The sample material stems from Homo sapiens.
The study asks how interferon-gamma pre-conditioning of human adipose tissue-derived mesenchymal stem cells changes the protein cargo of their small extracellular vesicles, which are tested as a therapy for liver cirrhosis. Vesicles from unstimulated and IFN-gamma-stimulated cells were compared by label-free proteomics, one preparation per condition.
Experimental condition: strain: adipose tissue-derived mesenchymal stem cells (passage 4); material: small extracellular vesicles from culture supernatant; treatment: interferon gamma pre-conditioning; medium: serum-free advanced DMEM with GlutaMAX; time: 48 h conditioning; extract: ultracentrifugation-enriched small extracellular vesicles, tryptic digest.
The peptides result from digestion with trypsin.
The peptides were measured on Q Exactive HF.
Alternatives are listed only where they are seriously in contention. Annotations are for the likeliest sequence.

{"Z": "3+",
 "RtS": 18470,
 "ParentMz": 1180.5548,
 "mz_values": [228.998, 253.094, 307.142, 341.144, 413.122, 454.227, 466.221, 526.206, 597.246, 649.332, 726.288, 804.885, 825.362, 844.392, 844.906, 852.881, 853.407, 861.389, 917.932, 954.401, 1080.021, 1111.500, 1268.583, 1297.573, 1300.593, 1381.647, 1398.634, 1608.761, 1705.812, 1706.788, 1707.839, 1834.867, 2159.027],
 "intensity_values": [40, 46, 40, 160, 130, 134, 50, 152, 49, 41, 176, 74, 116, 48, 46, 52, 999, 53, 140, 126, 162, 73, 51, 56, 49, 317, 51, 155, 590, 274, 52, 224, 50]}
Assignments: 253.094 b2, 307.142 y2, 341.144 int. PEN, 413.122 b3, 454.227 int. IPEN, 526.206 b4, 597.246 b5, 649.332 y5, 726.288 b6, 804.885 y14++, 825.362 b7, 844.392 y15-H2O++, 844.906 y15-NH3++, 852.881 b15-NH3++, 853.407 y15++, 861.389 b15++, 917.932 b16++, 954.401 b8, 1080.021 y19++, 1111.500 y9, 1268.583 b11, 1297.573 y11, 1381.647 b12, 1398.634 y12, 1608.761 y14, 1705.812 y15, 1834.867 b16, 2159.027 y19
Potential peptides:
* [+27.9949]-SHC[+57.0215]IAEVEKDAIPENLPPLTADFAEDKDVC[+57.0215]K	fairly high, 85%
* S[+27.9949]HC[+57.0215]IAEVEKDAIPENLPPLTADFAEDKDVC[+57.0215]K	very low, 5%
The site of the modification is ambiguous.
Calculated mass: 3538.6596 Da | Mass error: -4.8 ppm | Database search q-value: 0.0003 | Protein: Albumin (ALB, P02769) | Location: 310-340 | Protein's organism: Bos taurus | Order not fixed by the main ion series: S1-H2, K9-A11, P13-N15, P18-L19, A21-D22, F23-D26, K27-V29, C30-K31